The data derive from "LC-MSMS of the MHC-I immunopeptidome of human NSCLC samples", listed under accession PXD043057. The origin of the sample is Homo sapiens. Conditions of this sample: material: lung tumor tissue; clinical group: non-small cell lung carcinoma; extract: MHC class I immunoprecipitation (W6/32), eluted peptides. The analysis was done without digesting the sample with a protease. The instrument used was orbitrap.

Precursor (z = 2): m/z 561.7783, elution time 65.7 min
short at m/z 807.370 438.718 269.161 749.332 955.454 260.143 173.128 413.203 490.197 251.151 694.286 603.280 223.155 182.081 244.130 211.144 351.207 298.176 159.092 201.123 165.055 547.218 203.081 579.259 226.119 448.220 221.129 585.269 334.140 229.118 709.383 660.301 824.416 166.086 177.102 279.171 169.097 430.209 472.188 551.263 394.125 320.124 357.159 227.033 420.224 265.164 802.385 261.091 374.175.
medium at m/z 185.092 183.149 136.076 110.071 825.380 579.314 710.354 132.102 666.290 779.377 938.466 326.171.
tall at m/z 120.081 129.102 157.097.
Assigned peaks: y1 (132.102), y2 (279.171), y5 (579.314), y6 (710.354), y7 (825.380), y8 (938.466), b2 (185.092), b3 (298.176), b4 (413.203), y7-H2O (807.370), a2 (157.097), internal DGF (320.124), internal PLD (326.171), internal KDGF (448.220), internal DMKD (490.197), F immonium (120.081)
Proposed peptides:
1) SPLDMKDGFL	firm
Modified residues: none
Share of listed intensity explained: 44%
Bonds covered: 6 of 9
Protein: Trafficking protein particle complex subunit 1 (TRAPPC1, Q9Y5R8)
Protein positions: 53-62
Residues the ladder does not order: S1-P2, K6-G8